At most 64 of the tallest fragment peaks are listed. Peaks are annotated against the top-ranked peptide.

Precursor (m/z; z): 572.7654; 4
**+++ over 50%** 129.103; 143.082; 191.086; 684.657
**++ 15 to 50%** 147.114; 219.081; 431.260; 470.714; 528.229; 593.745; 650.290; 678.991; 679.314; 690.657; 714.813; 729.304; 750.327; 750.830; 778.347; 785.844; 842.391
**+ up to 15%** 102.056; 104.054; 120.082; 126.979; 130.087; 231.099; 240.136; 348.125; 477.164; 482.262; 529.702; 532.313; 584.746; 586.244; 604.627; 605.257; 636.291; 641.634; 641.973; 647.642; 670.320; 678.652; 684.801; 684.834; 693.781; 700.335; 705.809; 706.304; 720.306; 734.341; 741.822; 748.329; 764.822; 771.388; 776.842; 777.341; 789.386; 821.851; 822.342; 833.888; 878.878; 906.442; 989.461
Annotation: 147.114: y1 +K | 431.260: y5 | 532.313: y6 +T | 528.229: y11++ | 593.745: y12++ +M | 650.290: y13++ +I | 714.813: y14++ +E | 750.327: y15++ +A | 785.844: y16++ +A | 842.391: y17++ +L | 906.442: y18++ +K | 604.627: y18+++ | 647.642: y19+++ +E | 690.657: y20+++ +E | 734.341: y21+++ +M | 219.081: b2 +SM | 348.125: b3 +E | 477.164: b4 +E | 605.257: b5 +K | 789.386: b7 +LA | 989.461: b9 +AE | 693.781: b12++ +IMD(k) | 729.304: b13++ +A | 764.822: b14++ +A | 821.851: b15++ +N | 878.878: b16++ +N | 129.103: y1-H2O | 130.087: y1-NH3 | 584.746: y12-H2O++ | 705.809: y14-H2O++ | 706.304: y14-NH3++ | 741.822: y15-NH3++ | 776.842: y16-H2O++ | 777.341: y16-NH3++ | 833.888: y17-NH3++ | 700.335: b6-H2O | 720.306: b13-H2O++ | 191.086: a2 | 143.082: AA internal | 102.056: imm(E) | 104.054: imm(M) | 750.830: y15++ M+1
Best candidate: SMEEKLAAEIMDAANNTGGAVK with a potassium ion in place of a proton (+37.956 Da) (unlocalised) [90%]
Neutral mass: 2287.032 Da

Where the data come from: The sample originates from Desulfofundulus sp. TPOSR. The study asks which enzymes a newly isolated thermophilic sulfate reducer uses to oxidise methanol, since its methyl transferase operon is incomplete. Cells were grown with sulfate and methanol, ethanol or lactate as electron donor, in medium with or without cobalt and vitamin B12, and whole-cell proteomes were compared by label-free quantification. Sample conditions: strain: TPOSR (DSM 110707); genome: GCF_011393055.1; material: cells; treatment: lactate (20 mM) as electron donor; time: mid-exponential phase. Digest: trypsin. The peptide ions were fragmented by HCD; the mass spectrometer was Orbitrap Exploris 480.